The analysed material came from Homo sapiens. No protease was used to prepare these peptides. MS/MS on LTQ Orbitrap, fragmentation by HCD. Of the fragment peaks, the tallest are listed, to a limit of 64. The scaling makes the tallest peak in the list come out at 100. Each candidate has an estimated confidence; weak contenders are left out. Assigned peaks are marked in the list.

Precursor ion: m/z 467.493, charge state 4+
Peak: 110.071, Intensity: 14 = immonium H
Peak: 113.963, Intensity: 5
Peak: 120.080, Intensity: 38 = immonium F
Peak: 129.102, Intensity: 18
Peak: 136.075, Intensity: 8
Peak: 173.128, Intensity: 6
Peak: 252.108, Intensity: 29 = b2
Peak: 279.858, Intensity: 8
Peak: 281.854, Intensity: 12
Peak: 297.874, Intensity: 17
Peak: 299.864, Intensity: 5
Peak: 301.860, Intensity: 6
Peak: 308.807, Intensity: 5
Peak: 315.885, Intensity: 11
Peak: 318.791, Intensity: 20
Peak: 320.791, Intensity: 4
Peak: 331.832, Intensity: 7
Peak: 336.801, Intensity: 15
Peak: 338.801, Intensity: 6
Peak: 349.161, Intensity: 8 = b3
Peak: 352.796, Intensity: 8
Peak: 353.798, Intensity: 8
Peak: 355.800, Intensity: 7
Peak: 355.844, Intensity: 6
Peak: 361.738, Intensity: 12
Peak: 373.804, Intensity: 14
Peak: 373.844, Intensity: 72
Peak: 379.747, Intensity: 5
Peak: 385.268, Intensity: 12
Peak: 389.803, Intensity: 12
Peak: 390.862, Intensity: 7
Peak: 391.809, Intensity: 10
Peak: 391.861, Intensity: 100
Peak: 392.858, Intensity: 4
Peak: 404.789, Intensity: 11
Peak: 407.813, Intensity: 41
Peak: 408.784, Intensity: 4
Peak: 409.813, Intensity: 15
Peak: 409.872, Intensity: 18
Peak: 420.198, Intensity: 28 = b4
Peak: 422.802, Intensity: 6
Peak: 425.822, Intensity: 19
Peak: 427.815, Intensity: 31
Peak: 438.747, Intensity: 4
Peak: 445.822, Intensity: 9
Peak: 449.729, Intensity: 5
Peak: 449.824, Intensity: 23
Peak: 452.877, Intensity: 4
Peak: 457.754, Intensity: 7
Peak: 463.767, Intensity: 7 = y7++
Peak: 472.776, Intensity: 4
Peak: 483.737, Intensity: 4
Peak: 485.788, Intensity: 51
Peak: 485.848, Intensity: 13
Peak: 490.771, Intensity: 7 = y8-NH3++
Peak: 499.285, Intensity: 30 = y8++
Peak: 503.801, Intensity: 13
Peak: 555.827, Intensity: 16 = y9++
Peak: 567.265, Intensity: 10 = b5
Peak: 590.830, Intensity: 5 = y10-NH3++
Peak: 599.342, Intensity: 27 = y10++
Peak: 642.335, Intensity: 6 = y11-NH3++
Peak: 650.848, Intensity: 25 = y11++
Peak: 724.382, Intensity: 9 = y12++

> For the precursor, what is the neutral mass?
Using (m/z − 1.00728) × 4, the mass is 1865.943 Da.

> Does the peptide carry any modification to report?
No, there is none to report.

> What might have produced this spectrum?
HNPAFCSLATTKRRHQ, almost certain, 99%

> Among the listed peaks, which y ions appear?
y7, y8, y9, y10, y11 and y12.

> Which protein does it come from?
Complement C3 (C3, P01024), residues 868 to 883.